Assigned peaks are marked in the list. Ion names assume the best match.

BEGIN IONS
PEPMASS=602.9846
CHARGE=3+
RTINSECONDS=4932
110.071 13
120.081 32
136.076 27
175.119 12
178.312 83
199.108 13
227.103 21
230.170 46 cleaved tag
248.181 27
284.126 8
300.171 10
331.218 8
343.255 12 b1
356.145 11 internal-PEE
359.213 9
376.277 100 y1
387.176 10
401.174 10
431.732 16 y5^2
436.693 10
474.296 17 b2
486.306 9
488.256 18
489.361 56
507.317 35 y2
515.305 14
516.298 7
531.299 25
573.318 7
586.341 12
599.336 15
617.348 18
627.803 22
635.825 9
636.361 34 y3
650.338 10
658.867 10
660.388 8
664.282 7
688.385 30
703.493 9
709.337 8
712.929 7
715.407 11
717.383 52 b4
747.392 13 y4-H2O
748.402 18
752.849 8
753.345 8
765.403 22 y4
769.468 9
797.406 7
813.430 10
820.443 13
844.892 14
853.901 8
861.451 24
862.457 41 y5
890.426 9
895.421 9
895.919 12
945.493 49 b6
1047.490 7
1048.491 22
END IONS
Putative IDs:
  (tmt)-LMENIDPEEMK(tmt)	99%
Chemical formula: C72[13C]8H133N15[15N]2O25S2
Calculated mass: 1805.9309 Da
Backbone bonds with an ion: 8 of 10
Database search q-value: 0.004

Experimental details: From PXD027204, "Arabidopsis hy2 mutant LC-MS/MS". Source organism: Arabidopsis thaliana. Proteins were cut into peptides with trypsin. These are HCD spectra acquired on Orbitrap Fusion Lumos.